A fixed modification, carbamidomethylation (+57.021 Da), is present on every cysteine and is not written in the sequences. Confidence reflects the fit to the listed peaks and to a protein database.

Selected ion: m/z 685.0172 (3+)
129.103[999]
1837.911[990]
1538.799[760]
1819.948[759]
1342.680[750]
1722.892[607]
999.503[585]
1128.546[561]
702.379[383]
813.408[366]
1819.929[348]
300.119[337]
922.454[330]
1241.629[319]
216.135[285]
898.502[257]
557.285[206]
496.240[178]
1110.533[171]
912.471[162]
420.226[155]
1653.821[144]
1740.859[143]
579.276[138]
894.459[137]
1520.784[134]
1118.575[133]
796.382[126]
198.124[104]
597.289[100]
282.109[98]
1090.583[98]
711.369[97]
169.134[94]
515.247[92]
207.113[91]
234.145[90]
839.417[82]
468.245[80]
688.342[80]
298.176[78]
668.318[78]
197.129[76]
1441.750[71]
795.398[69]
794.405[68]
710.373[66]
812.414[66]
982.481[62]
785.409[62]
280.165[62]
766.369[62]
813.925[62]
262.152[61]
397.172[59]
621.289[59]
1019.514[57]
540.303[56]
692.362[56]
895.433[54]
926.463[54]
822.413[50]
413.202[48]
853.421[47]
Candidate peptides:
* SKPSDPVTLESVQQHWSK [99%]
Modified residues: none
Elemental formula: C90H141N25O30
Theoretical neutral mass: 2052.0276 Da
Mass error: +1.0 ppm
Matched intensity: 69%
Bonds covered: 14 of 17
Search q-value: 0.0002
Source protein: Peroxisomal multifunctional enzyme type 2 (LOC113504311, A0A7E5WQC5)
Order not fixed by the main ion series: S1-K2, S17-K18
Interpreted peaks:
129.103[999] = y1-H2O
1837.911[990] = y16
1538.799[760] = y13
1819.948[759] = ?
1342.680[750] = y11
1722.892[607] = ?
999.503[585] = y8
1128.546[561] = y9
702.379[383] = ?
813.408[366] = y6
1819.929[348] = ?
300.119[337] = internal PSD
922.454[330] = ?
1241.629[319] = y10
216.135[285] = b2
898.502[257] = ?
557.285[206] = y4
496.240[178] = internal PSDPV
1110.533[171] = y9-H2O
912.471[162] = y7
420.226[155] = y3
1653.821[144] = y14
1740.859[143] = y15
579.276[138] = ?
894.459[137] = y7-H2O
1520.784[134] = y13-H2O
1118.575[133] = ?
796.382[126] = y6-NH3
198.124[104] = b2-H2O
597.289[100] = internal PSDPVT
282.109[98] = internal PSD-H2O
1090.583[98] = ?
711.369[97] = b7
169.134[94] = internal PV-CO
515.247[92] = b5
207.113[91] = ?
234.145[90] = y2
839.417[82] = ?
468.245[80] = ?
688.342[80] = ?
298.176[78] = internal PVT
668.318[78] = y5-NH3
197.129[76] = internal PV
1441.750[71] = y12
795.398[69] = b8-NH3
794.405[68] = b8-H2O
710.373[66] = ?
812.414[66] = b8
982.481[62] = y8-NH3
785.409[62] = ?
280.165[62] = internal PVT-H2O
766.369[62] = ?
813.925[62] = ?
262.152[61] = ?
397.172[59] = internal PSDP
621.289[59] = ?
1019.514[57] = ?
540.303[56] = internal PVTLE
692.362[56] = ?
895.433[54] = ?
926.463[54] = ?
822.413[50] = ?
413.202[48] = internal DPVT
853.421[47] = ?

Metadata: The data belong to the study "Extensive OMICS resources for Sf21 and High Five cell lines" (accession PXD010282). Species in the dataset: Spodoptera frugiperda and Trichoplusia ni. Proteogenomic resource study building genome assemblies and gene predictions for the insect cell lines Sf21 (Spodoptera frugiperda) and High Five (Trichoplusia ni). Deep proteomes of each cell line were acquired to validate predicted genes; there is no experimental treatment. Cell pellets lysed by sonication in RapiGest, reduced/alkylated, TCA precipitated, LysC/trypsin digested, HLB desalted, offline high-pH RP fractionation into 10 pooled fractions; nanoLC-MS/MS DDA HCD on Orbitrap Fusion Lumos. enzyme=trypsin. Charge deconvolution was applied to those fragments whose charge was readable.